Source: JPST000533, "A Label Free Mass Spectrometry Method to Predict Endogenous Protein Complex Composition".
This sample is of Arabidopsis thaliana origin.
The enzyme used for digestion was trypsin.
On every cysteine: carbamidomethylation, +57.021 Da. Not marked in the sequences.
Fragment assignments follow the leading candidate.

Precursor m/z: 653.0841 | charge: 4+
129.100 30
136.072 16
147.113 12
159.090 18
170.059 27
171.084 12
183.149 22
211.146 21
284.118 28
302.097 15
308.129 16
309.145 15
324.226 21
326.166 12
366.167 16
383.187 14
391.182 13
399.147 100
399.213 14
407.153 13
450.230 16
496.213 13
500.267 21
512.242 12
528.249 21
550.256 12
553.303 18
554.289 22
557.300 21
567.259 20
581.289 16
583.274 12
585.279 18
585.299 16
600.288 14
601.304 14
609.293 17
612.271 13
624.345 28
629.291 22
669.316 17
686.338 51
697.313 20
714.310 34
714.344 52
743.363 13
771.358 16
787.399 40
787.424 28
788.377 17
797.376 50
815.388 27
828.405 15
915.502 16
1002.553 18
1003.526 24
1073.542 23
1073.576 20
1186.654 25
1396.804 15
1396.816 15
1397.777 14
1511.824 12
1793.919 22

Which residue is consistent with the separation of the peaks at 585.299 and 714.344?
The gap comes to 129.045. The residue that fits is glutamate (E), residue mass 129.043.

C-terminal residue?
Residue: lysine (K).

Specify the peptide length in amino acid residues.
24 residues long.

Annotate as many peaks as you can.
- 147.11: y1 +K
- 553.30: y5
- 624.35: y6 +A
- 787.40: y7 +Y
- 915.50: y8 +K
- 1002.55: y9 +S
- 1073.58: y10 +A
- 1186.65: y11 +L
- 1396.80: y13 +PL
- 1511.82: y14 +D
- 585.30: b5
- 714.34: b6 +E
- 815.39: b7 +T
- 686.34: b19(3+)
- 383.19: b3-17
- 697.31: b6-17
- 797.38: b7-18
- 557.30: a5
- 308.13: internal-SGY
- 399.21: internal-GRGQ
- 609.29: internal-PGEDPL
- 159.09: W immonium

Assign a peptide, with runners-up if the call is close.
WGRGQETPGEDPLLASKYASGYVK 0.99

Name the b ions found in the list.
b5, b6, b7 and b19.

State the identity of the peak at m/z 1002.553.
m/z 1002.553 is due to y9, that is, the last 9 residues (SKYASGYVK), charge 1+.

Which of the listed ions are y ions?
y1, y5, y6, y7, y8, y9, y10, y11, y13 and y14.

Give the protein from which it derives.
Beta-D-xylosidase 4 (BXL4, Q9FLG1), residues 182 to 205; it is shared, with other genes numbering 3.